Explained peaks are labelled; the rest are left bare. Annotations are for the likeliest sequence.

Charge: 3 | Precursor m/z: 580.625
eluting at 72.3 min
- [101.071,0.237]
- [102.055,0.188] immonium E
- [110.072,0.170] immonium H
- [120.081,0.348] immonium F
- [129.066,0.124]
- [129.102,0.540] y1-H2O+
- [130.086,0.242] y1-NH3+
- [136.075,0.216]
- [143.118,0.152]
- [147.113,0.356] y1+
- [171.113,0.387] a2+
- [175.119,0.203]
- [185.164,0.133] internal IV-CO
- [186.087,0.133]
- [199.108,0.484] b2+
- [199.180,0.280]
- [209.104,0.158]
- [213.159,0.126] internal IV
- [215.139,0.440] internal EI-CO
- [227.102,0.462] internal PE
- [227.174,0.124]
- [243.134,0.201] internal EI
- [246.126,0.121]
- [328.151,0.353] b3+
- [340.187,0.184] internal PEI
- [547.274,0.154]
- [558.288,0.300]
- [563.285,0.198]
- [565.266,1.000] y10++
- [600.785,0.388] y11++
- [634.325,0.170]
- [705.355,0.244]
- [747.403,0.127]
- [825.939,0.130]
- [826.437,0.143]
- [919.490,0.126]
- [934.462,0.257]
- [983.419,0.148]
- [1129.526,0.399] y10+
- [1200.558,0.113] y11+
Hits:
1) TPEIVAPESAH[Carbamidomethyl]AAFDK, probability 20%
2) TPEIVAPESAHAAFD[Carbamidomethyl]K, probability 10%
3) TPEIVAPE[Carbamidomethyl]SAHAAFDK, probability 5%
Positional isomers that this scan does not fully resolve.

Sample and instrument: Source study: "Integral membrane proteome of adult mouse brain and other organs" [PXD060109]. The sample comes from Mus musculus. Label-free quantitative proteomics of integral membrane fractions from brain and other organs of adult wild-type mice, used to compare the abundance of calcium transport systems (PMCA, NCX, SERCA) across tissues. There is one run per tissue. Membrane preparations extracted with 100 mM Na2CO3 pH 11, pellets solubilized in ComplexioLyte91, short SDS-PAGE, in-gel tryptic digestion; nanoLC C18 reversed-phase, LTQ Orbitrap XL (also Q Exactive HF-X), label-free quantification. Recorded for this sample: genotype: wild type; material: bladder; extract: integral membrane fraction (carbonate-extracted); time: adult. Cleavage enzyme: trypsin.